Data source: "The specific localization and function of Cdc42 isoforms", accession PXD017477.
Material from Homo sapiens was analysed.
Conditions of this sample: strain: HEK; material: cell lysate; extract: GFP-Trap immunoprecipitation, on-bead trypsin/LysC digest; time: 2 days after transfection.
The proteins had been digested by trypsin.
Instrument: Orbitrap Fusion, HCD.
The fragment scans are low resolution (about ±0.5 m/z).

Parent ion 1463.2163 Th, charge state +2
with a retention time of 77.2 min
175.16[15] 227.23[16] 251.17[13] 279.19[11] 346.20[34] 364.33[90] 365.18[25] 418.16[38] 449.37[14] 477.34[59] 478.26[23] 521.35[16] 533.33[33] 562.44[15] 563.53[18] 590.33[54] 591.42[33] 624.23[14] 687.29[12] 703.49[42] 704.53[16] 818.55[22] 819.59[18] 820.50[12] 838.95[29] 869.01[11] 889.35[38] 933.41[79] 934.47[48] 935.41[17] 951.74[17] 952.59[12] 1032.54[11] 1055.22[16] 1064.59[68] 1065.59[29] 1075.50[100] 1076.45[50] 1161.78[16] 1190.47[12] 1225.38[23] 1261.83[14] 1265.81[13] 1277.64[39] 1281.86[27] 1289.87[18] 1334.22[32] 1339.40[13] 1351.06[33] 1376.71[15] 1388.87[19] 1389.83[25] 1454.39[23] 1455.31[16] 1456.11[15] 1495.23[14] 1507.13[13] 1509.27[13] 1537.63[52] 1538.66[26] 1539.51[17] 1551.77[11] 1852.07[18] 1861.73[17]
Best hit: LLHLLLDDMPVKPYSDGEGGIEDENR
ID confidence: high, 99%
PTMs: none; Elemental formula: C127H201N33O44S; Precursor mass error: -1.6 ppm; Share of listed intensity explained: 68%; Bonds covered: 17 of 25; Observed mass: 2924.418 Da; Order not shown by the fragments: V11-K12, P13-Y14, G17-E18, G19-E22, E24-N25
Matched peaks:
  175.16 y1
  418.16 y3
  533.33 y4
  889.35 y8
  1075.50 y10
  1190.47 y11
  1277.64 y12
  1537.63 y14
  1861.73 y17
  1225.38 y22²⁺
  1281.86 y23²⁺
  227.23 b2
  364.33 b3
  477.34 b4
  590.33 b5
  703.49 b6
  818.55 b7
  933.41 b8
  1064.59 b9
  1161.78 b10
  1388.87 b12
  346.20 b3-H2O
  449.37 a4
  562.44 a5
  1454.39 prec-H2O²⁺
  365.18 b3 isotope
  478.26 b4 isotope
  704.53 b6 isotope
  934.47 b8 isotope
  1065.59 b9 isotope
  1076.45 y10 isotope
  1538.66 y14 isotope